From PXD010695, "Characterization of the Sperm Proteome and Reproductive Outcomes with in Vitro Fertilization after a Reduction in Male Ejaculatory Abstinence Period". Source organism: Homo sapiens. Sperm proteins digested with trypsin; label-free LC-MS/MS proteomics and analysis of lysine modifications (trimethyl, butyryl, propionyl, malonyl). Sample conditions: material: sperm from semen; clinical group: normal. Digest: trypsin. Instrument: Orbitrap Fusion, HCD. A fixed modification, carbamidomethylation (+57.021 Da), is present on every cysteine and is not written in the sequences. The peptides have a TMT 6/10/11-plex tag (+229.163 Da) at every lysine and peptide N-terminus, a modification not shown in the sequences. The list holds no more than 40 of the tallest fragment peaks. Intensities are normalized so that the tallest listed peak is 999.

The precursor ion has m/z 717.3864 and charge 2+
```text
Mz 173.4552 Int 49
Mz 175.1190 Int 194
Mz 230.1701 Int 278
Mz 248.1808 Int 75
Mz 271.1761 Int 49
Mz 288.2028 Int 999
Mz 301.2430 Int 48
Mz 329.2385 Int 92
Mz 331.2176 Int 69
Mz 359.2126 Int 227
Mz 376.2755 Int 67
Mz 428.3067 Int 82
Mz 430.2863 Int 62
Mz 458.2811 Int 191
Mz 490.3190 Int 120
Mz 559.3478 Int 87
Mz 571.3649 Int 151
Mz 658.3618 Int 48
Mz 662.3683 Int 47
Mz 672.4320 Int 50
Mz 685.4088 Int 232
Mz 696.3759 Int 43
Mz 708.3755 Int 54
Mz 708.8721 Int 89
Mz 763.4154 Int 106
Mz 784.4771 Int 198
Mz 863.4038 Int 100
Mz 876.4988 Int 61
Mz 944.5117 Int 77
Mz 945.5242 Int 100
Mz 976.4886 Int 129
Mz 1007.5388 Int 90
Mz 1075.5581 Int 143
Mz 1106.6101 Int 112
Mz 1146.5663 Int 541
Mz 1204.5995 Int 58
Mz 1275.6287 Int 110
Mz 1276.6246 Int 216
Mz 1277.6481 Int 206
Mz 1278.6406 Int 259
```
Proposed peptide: EVINVCSDLR
Probability: 99%
Modified residues: only the fixed ones | Chemical formula: C57[13C]4H105N16[15N]O20S | Calculated monoisotopic mass: 1432.7547 Da | Explained intensity: 64% | Backbone bonds with an ion: 8 of 9 | From protein: Dynein axonemal heavy chain 1 (DNAH1, Q9P2D7) | Organism: Homo sapiens
Assignments: {"175.12": "y_1", "230.17": "cleaved tag", "271.18": "y_2-NH3", "288.20": "y_2", "331.22": "a_1", "359.21": "b_1", "430.29": "a_2", "458.28": "b_2", "571.36": "b_3", "685.41": "b_4", "708.38": "p-H2O++", "708.87": "p-NH3++", "784.48": "b_5", "863.40": "y_7", "944.51": "b_6", "976.49": "y_8", "1075.56": "y_9", "1146.57": "b_8"}